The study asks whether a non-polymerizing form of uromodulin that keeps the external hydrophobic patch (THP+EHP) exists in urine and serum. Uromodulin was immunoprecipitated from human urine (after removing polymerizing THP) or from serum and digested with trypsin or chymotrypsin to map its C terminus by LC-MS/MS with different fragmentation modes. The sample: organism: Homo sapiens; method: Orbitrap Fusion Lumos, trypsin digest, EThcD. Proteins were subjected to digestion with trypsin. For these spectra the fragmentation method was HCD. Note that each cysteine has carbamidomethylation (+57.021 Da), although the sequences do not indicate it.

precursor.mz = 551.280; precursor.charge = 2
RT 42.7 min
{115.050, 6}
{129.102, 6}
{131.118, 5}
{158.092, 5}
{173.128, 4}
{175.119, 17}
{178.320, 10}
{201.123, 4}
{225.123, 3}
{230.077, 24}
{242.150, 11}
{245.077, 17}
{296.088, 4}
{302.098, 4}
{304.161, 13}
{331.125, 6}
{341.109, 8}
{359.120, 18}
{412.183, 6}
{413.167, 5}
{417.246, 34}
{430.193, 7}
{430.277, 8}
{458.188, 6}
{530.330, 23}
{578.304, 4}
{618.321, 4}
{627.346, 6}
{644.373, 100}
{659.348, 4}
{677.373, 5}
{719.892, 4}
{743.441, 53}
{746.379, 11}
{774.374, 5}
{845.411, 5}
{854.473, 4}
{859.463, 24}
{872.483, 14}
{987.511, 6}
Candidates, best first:
1) GGDEVNIIER [99%]
Molecular formula: C45H76N14O18; Calculated monoisotopic mass: 1100.5462 Da; Residues whose order the peaks leave open: none
Explained peaks:
115.050: b2
158.092: y1-NH3
175.119: y1
230.077: b3
245.077: internal DE
302.098: internal GDE
304.161: y2
331.125: a4
341.109: b4-H2O
359.120: b4
417.246: y3
430.193: a5
458.188: b5
530.330: y4
627.346: y5-NH3
644.373: y5
743.441: y6
854.473: y7-H2O
872.483: y7
987.511: y8